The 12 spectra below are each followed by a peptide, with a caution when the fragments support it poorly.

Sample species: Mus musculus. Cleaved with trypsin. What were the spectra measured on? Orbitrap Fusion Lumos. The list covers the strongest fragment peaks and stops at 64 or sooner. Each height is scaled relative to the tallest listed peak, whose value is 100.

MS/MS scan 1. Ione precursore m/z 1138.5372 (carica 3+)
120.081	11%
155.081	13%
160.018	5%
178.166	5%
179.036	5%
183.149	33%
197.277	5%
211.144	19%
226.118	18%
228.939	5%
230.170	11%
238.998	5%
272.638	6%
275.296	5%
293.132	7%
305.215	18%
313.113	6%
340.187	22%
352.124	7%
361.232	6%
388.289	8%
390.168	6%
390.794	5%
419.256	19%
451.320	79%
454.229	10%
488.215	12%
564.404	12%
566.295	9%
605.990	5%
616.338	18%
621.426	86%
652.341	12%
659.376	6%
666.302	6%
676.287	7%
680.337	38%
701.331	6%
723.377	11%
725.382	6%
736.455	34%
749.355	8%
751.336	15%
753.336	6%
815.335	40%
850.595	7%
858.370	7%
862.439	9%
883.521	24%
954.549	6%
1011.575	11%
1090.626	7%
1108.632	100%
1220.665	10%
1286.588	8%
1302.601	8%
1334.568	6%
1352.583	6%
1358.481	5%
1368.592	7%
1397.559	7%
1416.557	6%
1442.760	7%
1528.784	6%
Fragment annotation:
y1	451.320
y2	564.404
y3	621.426
y4	736.455
y5	883.521
y6	954.549
y7	1011.575
y8	1108.632
y12	1528.784
b1	419.256
b2	566.295
b3	680.337
y8-18	1090.626
b3-64	616.338
a3	652.341
int PG	155.081
int PL-28	183.149
int PL	211.144
int PGA	226.118
int PLE	340.187
int NPLE	454.229
int PGAFD	488.215
imm F	120.081
whole tag	305.215
Ranked matches:
1. [+304.2071]-NM[+15.9949]NC[+45.9877]IEMGGNPLENSGFEPGAFDGLK[+304.2071] isolated at M+2 (0.70)
2. [+304.2071]-NM[+15.9949]NC[+45.9877]IEMGGN[+0.9840]PLENSGFEPGAFDGLK[+304.2071] isolated at M+1 (0.10)
3. [+304.2071]-NM[+15.9949]NC[+45.9877]IEMGGNPLEN[+0.9840]SGFEPGAFDGLK[+304.2071] isolated at M+1 (0.10)
Either deamidation, or the instrument picked a heavier isotope.

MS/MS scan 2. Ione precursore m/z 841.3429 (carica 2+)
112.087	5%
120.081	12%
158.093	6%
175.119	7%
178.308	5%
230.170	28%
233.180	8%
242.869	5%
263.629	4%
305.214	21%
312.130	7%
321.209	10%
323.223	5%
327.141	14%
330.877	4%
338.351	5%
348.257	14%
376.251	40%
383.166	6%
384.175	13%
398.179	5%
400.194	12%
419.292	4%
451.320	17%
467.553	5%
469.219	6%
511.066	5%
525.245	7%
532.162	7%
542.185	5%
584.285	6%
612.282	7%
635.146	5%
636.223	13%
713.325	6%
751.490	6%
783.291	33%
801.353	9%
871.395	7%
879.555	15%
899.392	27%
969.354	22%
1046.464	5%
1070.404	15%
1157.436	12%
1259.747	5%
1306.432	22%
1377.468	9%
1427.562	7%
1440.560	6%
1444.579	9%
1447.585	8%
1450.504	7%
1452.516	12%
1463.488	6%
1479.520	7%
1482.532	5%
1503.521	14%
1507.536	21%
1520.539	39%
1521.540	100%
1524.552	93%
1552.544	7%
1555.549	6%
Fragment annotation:
y1	175.119
y4	400.194
y6	636.223
y7	783.291
y9	969.354
y10	1070.404
y11	1157.436
y12	1306.432
b1	376.251
b2	525.245
b3	612.282
b4	713.325
b6	899.392
b7	1046.464
y1-17	158.093
y3-17	312.130
y4-17	383.166
y5-17	532.162
a1	348.257
a3	584.285
a6	871.395
imm R-17	112.087
imm F	120.081
whole tag	305.214
Ranked matches:
1. [+304.2071]-AC[+45.9877]STGEFSC[+45.9877]AN[-17.0265]GR (0.40)

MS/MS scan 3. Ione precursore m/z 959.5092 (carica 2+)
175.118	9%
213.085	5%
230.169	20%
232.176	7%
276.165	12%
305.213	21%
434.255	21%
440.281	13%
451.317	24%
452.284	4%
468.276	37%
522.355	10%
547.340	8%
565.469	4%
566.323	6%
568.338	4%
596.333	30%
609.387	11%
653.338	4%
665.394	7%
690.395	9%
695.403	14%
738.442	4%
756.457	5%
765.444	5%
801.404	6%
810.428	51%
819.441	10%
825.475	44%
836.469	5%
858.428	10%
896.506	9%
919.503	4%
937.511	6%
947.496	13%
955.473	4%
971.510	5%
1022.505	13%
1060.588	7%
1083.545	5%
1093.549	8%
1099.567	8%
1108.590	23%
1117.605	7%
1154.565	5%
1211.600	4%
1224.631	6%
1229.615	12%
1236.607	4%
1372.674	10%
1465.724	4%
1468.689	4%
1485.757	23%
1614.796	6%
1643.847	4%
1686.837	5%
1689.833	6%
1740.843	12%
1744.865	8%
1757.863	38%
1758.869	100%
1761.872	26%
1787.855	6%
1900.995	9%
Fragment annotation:
y1	175.118
y2	276.165
y7	801.404
y8	858.428
y9	971.510
y10	1099.567
b1	434.255
b2	547.340
b3	690.395
b4	819.441
b5	947.496
b6	1060.588
b7	1117.605
y11-17	1211.600
a5	919.503
whole tag	305.213
Ranked matches:
1. [TMTpro]-ELE[Methyl]EQLGPVAEETR (0.85)
Matched intensity: 19%

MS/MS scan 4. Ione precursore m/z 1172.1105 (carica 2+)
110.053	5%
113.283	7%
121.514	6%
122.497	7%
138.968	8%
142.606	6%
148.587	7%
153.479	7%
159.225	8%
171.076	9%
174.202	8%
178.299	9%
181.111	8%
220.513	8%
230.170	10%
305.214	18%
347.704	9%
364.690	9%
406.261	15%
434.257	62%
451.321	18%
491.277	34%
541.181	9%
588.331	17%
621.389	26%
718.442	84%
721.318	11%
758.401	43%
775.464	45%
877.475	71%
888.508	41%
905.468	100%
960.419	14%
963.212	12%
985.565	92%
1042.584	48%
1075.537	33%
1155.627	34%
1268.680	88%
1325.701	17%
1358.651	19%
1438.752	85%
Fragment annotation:
y1	451.321
y3	621.389
y4	718.442
y5	775.464
y6	888.508
y7	985.565
y8	1042.584
y9	1155.627
y10	1268.680
y11	1325.701
y12	1438.752
b1	434.257
b2	491.277
b3	588.331
b5	758.401
b6	905.468
b8	1075.537
b11	1358.651
a1	406.261
a6	877.475
int P[Oxidation]G	171.076
whole tag	305.214
Ranked matches:
1. [TMTpro]-EGPP[Oxidation]GFP[Oxidation]GP[Oxidation]P[Oxidation]GPP[Oxidation]GPP[Oxidation]GK[TMTpro] (0.75)

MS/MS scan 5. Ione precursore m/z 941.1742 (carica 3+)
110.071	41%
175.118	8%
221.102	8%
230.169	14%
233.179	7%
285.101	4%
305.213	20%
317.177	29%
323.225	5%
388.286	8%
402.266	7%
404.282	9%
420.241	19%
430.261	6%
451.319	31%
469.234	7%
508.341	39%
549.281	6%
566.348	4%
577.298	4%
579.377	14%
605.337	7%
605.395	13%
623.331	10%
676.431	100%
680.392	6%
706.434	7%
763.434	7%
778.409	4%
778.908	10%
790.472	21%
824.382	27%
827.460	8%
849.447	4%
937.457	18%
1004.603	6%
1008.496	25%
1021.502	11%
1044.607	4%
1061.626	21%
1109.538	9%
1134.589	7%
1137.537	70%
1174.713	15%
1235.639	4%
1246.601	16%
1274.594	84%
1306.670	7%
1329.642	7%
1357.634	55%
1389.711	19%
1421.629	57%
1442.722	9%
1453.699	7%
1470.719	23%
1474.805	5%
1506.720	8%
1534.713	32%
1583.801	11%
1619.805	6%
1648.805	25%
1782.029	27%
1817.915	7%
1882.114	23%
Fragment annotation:
y1	451.319
y2	508.341
y3	579.377
y4	676.431
y5	790.472
y7	1004.603
y8	1061.626
y9	1174.713
b1	420.241
b2	549.281
b5	937.457
b6	1008.496
b7	1137.537
b8	1274.594
b9	1421.629
b10	1534.713
b13	1817.915
y8-17	1044.607
b9-64	1357.634
b10-64	1470.719
b11-64	1583.801
a7	1109.538
a8	1246.601
a10	1506.720
int HM[Oxidation]	285.101
imm H	110.071
whole tag	305.213
Ranked matches:
1. [TMTpro]-DEGW[Dioxidation]LAEHM[Oxidation]LILGITNPAGK[TMTpro] (0.85)
Matched intensity: 67%

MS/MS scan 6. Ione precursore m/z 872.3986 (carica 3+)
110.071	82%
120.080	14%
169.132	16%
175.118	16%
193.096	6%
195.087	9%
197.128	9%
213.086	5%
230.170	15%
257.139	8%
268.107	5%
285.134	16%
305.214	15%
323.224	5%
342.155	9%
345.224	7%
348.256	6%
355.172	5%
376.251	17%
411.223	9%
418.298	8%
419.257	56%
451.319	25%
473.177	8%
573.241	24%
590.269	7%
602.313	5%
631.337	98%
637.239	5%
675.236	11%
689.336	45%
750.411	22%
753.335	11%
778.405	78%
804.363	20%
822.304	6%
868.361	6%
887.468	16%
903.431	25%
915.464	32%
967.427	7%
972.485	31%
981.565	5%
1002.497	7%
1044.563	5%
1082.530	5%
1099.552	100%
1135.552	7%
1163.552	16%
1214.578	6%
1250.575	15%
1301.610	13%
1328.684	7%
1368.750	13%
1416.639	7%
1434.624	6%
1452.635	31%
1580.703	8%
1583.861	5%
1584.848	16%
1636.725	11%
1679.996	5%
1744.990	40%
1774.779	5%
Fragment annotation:
y1	175.118
y5	753.335
y6	868.361
y7	967.427
y9	1163.552
b1	419.257
b3	631.337
b4	778.405
b5	915.464
b6	972.485
b7	1135.552
b8	1250.575
b10	1452.635
y4-64	590.269
y4-17	637.239
y5-64	689.336
y6-64	804.363
y7-64	903.431
y8-64	1002.497
y9-64	1099.552
y10-64	1214.578
y11-64	1301.610
y12-64	1416.639
y14-64	1636.725
b10-18	1434.624
a4	750.411
a5	887.468
int PV-28	169.132
int HG	195.087
int PV	197.128
int PD	213.086
int FH-28	257.139
int FH	285.134
int FHG	342.155
int DPVV	411.223
int HGYD	473.177
imm H	110.071
imm F	120.080
whole tag	305.214
Ranked matches:
1. [TMTpro]-NPDFHGYDSDPVVDVW[Dioxidation]NM[Oxidation]R (0.85)
Matched intensity: 78%

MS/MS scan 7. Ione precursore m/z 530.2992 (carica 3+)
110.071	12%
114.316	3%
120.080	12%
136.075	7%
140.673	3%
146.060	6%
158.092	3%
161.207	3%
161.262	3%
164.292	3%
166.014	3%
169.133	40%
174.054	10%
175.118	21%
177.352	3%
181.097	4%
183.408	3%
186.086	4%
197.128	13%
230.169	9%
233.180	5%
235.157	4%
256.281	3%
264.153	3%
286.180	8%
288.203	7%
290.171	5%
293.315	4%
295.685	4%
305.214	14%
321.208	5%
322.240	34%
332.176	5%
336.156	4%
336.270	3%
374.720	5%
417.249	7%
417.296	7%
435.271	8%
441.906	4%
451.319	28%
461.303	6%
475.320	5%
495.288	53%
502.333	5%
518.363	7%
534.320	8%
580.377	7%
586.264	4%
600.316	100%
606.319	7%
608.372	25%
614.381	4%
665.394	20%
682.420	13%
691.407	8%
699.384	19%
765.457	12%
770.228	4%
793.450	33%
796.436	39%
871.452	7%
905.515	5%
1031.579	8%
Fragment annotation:
y1	451.319
y2	600.316
y3	699.384
y4	796.436
b1	495.288
b2	608.372
b3	665.394
b4	793.450
a2	580.377
a4	765.457
int GQ-28	158.092
int PV-28	169.133
int GQ	186.086
int PV	197.128
whole tag	305.214
Ranked matches:
1. [+304.2071]-W[+3.9949]IGQPVC[+45.9877]K[+304.2071] (0.40)

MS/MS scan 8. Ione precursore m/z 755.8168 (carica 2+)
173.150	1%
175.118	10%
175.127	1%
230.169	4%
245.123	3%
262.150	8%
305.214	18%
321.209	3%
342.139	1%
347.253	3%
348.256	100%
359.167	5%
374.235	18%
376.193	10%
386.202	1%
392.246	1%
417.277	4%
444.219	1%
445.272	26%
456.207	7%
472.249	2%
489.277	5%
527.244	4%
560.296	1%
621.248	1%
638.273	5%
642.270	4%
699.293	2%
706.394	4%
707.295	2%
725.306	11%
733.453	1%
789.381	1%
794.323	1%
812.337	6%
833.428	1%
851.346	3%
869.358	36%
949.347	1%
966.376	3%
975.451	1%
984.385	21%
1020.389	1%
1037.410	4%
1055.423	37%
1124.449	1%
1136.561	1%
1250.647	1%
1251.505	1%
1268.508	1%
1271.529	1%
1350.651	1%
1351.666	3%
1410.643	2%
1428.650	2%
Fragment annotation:
y1	175.118
y2	262.150
y3	376.193
y4	489.277
y5	638.273
y6	725.306
y7	812.337
y8	869.358
y9	984.385
y10	1055.423
b1	456.207
b2	527.244
b3	642.270
b4	699.293
y2-17	245.123
y3-17	359.167
y4-17	472.249
y5-17	621.248
y6-18	707.295
y7-18	794.323
y8-18	851.346
y9-18	966.376
y10-18	1037.410
whole tag	305.214
Ranked matches:
1. [+304.2071]-C[+47.9847]ADGSSC[+45.9877]INSR (0.40)

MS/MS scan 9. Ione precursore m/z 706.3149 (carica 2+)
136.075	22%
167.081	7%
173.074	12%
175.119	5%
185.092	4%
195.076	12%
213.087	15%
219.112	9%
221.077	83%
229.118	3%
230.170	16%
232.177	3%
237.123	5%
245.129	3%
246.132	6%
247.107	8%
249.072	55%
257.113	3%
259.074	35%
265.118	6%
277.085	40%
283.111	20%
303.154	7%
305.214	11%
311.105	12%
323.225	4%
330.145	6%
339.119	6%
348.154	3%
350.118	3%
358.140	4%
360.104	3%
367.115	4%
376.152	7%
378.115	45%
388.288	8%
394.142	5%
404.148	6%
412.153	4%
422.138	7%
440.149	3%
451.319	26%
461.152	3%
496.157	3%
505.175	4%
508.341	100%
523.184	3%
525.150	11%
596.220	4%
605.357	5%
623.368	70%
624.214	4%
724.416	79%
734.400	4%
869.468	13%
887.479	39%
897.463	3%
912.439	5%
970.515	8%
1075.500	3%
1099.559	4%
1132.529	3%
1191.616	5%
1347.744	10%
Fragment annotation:
y1	451.319
y2	508.341
y3	623.368
y4	724.416
y5	887.479
b2	249.072
b3	378.115
b4	525.150
y3-18	605.357
y5-18	869.468
y6-64	970.515
y7-64	1099.559
b3-18	360.104
b4-64	461.152
b5-64	624.214
a2	221.077
a3	350.118
int VE	229.118
int YT-28	237.123
int YT-18	247.107
int EM[+15.9949]-18	259.074
int YT	265.118
int EM[+15.9949]	277.085
int M[+15.9949]Y-28	283.111
int M[+15.9949]Y	311.105
int VEM[+15.9949]-18	358.140
int VEM[+15.9949]	376.152
int M[+15.9949]YT-18	394.142
int M[+15.9949]YT	412.153
int EM[+15.9949]Y-18	422.138
int EM[+15.9949]Y	440.149
imm Y	136.075
whole tag	305.214
Ranked matches:
1. C[+45.9877]VEM[+15.9949]YTDGK[+304.2071] (0.90)

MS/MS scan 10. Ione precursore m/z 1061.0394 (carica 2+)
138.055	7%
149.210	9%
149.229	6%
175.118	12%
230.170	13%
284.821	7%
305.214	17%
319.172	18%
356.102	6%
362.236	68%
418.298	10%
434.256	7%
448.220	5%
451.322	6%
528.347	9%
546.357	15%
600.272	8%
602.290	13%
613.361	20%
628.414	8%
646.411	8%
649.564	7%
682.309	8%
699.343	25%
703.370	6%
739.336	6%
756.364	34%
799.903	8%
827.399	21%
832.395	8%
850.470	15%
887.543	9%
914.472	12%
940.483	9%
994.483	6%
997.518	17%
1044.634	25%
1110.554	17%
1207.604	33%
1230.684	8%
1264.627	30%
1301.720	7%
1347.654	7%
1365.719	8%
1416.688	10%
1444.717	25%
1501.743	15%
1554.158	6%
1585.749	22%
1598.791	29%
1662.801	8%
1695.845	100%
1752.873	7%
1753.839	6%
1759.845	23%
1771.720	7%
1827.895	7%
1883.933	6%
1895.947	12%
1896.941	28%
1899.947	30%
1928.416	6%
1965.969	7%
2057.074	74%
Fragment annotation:
y1	175.118
y3	319.172
y4	448.220
y6	602.290
y7	699.343
y8	756.364
y9	827.399
y10	940.483
y11	997.518
y12	1110.554
y13	1207.604
y14	1264.627
y18	1662.801
y19	1759.845
b1	362.236
b4	613.361
b7	914.472
b12	1365.719
y7-17	682.309
y8-17	739.336
y16-64	1444.717
y17-64	1501.743
y18-64	1598.791
y19-64	1695.845
b7-64	850.470
b11-64	1230.684
b12-64	1301.720
a3	528.347
whole tag	305.214
Ranked matches:
1. [TMTpro]-GPPGPM[Oxidation]GPP[Oxidation]GLAGPPGESGR (0.55)
2. [TMTpro]-GPPGP[Oxidation]MGPP[Oxidation]GLAGPPGESGR (0.10)
The site of the modification is ambiguous.

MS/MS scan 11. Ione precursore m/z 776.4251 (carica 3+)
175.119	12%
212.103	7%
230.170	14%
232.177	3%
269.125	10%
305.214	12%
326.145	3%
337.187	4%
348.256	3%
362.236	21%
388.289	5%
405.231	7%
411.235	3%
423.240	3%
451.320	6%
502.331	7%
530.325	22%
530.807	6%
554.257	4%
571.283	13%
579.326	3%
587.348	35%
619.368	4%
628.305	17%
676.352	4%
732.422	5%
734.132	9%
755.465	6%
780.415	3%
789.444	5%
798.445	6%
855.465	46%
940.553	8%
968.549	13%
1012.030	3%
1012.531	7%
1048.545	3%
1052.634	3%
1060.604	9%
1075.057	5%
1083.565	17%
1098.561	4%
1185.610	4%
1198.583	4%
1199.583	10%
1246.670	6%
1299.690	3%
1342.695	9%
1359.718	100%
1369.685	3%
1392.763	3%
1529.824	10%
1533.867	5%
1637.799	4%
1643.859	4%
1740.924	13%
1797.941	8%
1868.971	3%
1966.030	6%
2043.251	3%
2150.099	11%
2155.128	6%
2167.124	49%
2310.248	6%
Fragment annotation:
y1	175.119
y5	571.283
y6	628.305
y7	1060.604
y7(2+)	530.807
y9	1246.670
y10	1359.718
y12	1529.824
y13	1643.859
y14	1740.924
y15	1797.941
y16	1868.971
y17	1966.030
b1	362.236
b3	530.325
b4	587.348
b6	798.445
b7	855.465
b8	968.549
y5-17	554.257
y10-17	1342.695
a3	502.331
a8	940.553
int PN	212.103
int GPN	269.125
int GPNG	326.145
int GEK[TMTpro]	619.368
int P[Oxidation]GEK[TMTpro]	732.422
int P[Oxidation]GEK[TMTpro]G	789.444
whole tag	305.214
Ranked matches:
1. [TMTpro]-GPAGPNGIP[Oxidation]GEK[TMTpro]GPP[Oxidation]GER (0.70)

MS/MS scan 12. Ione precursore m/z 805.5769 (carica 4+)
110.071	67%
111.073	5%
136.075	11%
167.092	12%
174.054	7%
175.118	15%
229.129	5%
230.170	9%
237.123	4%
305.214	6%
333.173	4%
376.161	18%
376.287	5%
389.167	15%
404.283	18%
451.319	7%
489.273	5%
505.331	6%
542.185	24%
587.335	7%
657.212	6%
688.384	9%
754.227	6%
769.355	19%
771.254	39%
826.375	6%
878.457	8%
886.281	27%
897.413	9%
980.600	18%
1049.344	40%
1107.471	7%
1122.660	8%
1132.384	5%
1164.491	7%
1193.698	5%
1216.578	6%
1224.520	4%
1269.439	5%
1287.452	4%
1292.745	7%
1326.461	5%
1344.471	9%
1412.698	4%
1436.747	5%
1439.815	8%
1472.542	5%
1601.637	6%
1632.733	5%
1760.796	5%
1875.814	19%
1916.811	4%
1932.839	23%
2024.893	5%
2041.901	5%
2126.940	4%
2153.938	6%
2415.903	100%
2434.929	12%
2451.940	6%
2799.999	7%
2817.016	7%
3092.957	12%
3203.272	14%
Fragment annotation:
y1	175.118
y3	542.185
y4	657.212
y5	771.254
y6	886.281
y7	1049.344
y9	1287.452
y10	1344.471
b1	404.283
b2	505.331
b4	769.355
b5	826.375
b6	897.413
b8	1216.578
b10	1412.698
b12	1632.733
b13	1760.796
b14	1875.814
b15	1932.839
y2-17	376.161
y5-17	754.227
y8-18	1132.384
y9-18	1269.439
y10-18	1326.461
a1	376.287
imm H	110.071
imm Y	136.075
whole tag	305.214
imm H+i	111.073
Ranked matches:
1. [+304.2071]-VTC[+45.9877]DGAYRPVC[+45.9877]AQDGHTYDNDC[+45.9877]W[+31.9898]R (0.40)